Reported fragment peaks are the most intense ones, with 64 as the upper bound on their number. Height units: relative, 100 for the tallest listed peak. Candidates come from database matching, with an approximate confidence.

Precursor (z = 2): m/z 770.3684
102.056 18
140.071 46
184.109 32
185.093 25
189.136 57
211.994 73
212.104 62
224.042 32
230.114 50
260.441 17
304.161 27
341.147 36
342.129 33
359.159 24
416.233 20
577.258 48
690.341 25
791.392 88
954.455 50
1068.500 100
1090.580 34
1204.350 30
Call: QTEINYTLSAEDR
Confidence: 98%
Not ruled out: n/a
Mods: none
Chemical formula: C64H102N18O26
Calculated monoisotopic mass: 1538.7213 Da
Mass error: +0.6 ppm
Share of listed intensity explained: 58%
Bond coverage: 7 of 12
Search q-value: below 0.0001
Taxon: Bacillus subtilis
Measured neutral mass: 1538.722 Da
Identified fragments: 102.056 Imm-E | 212.104 b2-18 | 230.114 b2 | 341.147 b3-18 | 342.129 b3-17 | 359.159 b3 | 577.258 y5 | 690.341 y6 | 791.392 y7 | 954.455 y8 | 1068.500 y9

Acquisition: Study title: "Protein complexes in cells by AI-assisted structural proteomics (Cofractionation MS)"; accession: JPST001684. The sample was sourced from Bacillus subtilis subsp. subtilis str. 168. Experimental condition: strain: 168. Digestion: trypsin. What were the spectra measured on? Q Exactive.